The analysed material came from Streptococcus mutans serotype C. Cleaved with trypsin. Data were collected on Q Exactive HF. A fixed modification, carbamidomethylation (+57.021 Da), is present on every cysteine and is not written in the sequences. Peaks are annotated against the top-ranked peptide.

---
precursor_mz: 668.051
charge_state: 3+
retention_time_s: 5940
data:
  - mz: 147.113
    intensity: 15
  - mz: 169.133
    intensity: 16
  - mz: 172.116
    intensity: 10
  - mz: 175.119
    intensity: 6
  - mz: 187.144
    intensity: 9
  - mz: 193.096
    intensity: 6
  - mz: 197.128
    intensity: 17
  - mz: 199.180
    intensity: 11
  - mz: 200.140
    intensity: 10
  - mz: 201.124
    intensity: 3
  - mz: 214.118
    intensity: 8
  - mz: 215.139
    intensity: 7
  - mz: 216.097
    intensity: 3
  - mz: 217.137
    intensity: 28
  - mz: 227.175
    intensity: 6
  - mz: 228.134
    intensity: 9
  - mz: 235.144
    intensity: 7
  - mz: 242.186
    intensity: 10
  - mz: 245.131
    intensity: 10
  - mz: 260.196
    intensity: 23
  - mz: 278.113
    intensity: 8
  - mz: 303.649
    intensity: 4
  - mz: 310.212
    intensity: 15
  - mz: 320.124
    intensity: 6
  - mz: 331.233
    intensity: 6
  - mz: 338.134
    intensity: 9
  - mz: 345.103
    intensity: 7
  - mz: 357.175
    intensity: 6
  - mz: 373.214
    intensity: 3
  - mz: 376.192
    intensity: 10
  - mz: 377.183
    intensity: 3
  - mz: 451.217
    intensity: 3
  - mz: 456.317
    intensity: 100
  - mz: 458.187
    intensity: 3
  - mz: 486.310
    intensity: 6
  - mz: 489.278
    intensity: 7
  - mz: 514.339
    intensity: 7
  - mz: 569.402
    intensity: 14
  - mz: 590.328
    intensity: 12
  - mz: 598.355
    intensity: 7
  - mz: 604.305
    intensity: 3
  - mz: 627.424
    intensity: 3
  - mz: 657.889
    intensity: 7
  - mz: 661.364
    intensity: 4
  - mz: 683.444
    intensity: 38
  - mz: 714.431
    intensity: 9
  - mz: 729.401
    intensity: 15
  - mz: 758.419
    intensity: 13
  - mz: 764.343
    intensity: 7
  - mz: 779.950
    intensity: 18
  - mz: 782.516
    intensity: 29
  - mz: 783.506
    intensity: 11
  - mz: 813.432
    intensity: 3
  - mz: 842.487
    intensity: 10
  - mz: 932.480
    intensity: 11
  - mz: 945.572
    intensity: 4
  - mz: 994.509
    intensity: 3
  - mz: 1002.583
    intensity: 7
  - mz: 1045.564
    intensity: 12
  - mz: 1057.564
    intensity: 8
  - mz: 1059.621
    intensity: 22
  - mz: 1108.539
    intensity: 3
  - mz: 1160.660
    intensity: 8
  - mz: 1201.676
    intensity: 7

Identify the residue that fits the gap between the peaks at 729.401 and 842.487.
With a residue mass of 113.084, leucine or isoleucine (L/I) matches the gap of 113.086.

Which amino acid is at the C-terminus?
It is lysine (K).

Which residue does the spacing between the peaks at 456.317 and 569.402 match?
The gap is 113.085, which matches leucine or isoleucine (L/I), residue mass 113.084.

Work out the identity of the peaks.
147.113 = y1, 260.196 = y2, 456.317 = y4, 569.402 = y5, 683.444 = y6, 782.516 = y7, 945.572 = y8, 1002.583 = y9, 1059.621 = y10, 1160.660 = y11, 245.131 = b2, 486.310 = b4, 729.401 = b6, 842.487 = b7, 1057.564 = b10, 242.186 = y2-H2O, 235.144 = b4-NH3^2+, 813.432 = b15-H2O^2+, 217.137 = a2, 169.133 = internal PV-CO, 187.144 = internal LT-CO, 197.128 = internal PV, 200.140 = internal NL-CO, 214.118 = internal VN, 215.139 = internal LT, 216.097 = internal TGG, 228.134 = internal NL, 278.113 = internal GGY, 310.212 = internal IPV, 357.175 = internal IEN, 377.183 = internal YVN

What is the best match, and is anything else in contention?
1. MLKIENLTGGYVNIPVLK, 0.99